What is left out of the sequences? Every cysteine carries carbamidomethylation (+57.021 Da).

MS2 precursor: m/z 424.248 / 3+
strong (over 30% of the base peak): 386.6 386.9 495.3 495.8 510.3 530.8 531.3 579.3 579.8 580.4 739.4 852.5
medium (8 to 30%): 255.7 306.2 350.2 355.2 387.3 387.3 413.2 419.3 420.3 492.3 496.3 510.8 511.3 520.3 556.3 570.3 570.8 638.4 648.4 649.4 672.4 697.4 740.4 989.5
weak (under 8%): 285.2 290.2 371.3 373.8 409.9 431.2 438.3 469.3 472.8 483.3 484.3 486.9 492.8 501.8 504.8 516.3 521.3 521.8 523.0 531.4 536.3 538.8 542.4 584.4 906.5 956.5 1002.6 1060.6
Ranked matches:
* IPAHITKPKEH (99%)
Elemental formula: C58H95N17O15; Bonds covered: 9 of 10; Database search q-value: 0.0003; Source protein: Cleavage and polyadenylation specificity factor subunit 5 (NUDT21, O43809); Neutral mass: 1269.722 Da; Peptide ends: one end was not made by the enzyme; Residues whose order the peaks leave open: E10-H11
Assignments:
  285.2 y(2)
  413.2 y(3)
  510.3 y(4)
  255.7 y(4)++
  638.4 y(5)
  739.4 y(6)
  852.5 y(7)
  989.5 y(8)
  495.3 y(8)++
  1060.6 y(9)
  530.8 y(9)++
  579.3 y(10)++
  386.6 y(10)+++
  419.3 b(4)
  492.3 y(4)-H2O
  521.8 y(9)-H2O++
  570.3 y(10)-H2O++
  740.4 y(6) isotope

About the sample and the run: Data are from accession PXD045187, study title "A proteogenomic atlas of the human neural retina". Material from Homo sapiens was analysed. Experimental condition: material: neural retina; clinical group: healthy (no visual impairment). Enzyme: chymotrypsin. The instrument used was timsTOF Pro 2. The fragment scans are low resolution (about ±0.5 m/z).